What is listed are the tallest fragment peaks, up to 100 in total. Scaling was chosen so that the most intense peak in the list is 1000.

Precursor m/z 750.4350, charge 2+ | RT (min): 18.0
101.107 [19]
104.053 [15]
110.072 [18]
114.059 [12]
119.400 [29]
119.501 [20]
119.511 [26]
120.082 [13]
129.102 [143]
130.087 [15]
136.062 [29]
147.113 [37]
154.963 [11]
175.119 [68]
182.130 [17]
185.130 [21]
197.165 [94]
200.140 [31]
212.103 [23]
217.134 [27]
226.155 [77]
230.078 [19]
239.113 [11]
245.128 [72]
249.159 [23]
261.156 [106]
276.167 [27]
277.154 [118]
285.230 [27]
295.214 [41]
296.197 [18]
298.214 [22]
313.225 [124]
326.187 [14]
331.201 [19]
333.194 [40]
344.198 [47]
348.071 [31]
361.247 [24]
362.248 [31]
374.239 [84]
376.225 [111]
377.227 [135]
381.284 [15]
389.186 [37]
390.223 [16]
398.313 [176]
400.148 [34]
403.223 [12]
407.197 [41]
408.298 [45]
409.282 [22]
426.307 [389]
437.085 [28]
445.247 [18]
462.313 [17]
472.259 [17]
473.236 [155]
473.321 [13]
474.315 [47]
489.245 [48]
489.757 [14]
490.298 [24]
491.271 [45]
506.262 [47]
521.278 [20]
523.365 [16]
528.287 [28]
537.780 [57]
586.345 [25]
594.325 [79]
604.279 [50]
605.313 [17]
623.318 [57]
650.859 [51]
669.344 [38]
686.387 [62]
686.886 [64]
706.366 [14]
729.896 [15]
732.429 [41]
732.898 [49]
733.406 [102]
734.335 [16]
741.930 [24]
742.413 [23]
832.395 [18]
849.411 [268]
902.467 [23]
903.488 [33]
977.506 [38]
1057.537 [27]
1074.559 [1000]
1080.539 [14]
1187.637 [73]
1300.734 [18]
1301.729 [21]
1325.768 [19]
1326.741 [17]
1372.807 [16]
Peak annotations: {"y1": 175.119, "y3": 403.223, "y5": 623.318, "y7": 849.411, "y8": 977.506, "y9": 1074.559, "y9(2+)": 537.780, "y10": 1187.637, "y10(2+)": 594.325, "y11": 1300.734, "y11(2+)": 650.859, "y12(2+)": 686.387, "b2": 200.140, "b3": 313.225, "b4": 426.307, "b5": 523.365, "b12": 1325.768, "y5-18": 605.313, "y6-18": 734.335, "y7-17": 832.395, "y9-17": 1057.537, "b2-18": 182.130, "b3-18": 295.214, "b3-17": 296.197, "b4-18": 408.298, "b4-17": 409.282, "a1": 101.107, "a3": 285.230, "a4": 398.313, "prec-17(2+)": 741.930, "int(AL)": 185.130, "int(PK)": 226.155, "int(ALL)": 298.214, "y12(2+) isotope": 686.886, "y11 isotope": 1301.729}
Peptide: KALLPKPEGYVER (high)
Mods: none | Chemical formula: C69H114N18O19 | Mass error: +3.1 ppm | Share of listed intensity explained: 54% | Cleavages seen: 9 of 12 | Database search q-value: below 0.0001 | Taxon: Cellulophaga lytica | Order not fixed by the main ion series: P7-E8, G9-Y10, V11-E12

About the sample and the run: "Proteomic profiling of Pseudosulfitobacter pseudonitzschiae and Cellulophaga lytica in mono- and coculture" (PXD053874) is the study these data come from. Species in the dataset: Cellulophaga lytica and Pseudosulfitobacter pseudonitzschiae. Proteins were proteolysed with trypsin. How were the spectra acquired? On Orbitrap Exploris 480, using HCD.